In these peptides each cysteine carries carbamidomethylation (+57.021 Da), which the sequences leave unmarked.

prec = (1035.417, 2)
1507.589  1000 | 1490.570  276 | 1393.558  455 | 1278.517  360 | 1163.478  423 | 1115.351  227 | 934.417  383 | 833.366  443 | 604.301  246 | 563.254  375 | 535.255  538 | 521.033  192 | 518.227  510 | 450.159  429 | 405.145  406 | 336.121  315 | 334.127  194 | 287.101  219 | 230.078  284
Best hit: YGDNINDDDNTNDDDNIK
Assignment confidence: confident, 99%
Modified residues: none
Explained intensity: 79%
Backbone bonds with an ion: 9 of 17
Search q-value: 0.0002
Order not fixed by the main ion series: Y1-D3, D9-N10, N12-D13, D14-K18
Peak assignments:
1507.589  1000 y(13)+ | 1490.570  276 y(13)-NH3+ | 1393.558  455 y(12)+ | 1278.517  360 y(11)+ | 1163.478  423 y(10)+ | 1115.351  227 ? | 934.417  383 y(8)+ | 833.366  443 y(7)+ | 604.301  246 y(5)+ | 563.254  375 b(5)+ | 535.255  538 a(5)+ | 521.033  192 ? | 518.227  510 ? | 450.159  429 b(4)+ | 405.145  406 ? | 336.121  315 b(3)+ | 334.127  194 ? | 287.101  219 int GDN | 230.078  284 int DN

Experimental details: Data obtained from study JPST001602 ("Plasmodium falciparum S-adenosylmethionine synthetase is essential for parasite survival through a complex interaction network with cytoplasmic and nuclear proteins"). Protein digestion was performed with trypsin. Peptide fragmentation: HCD.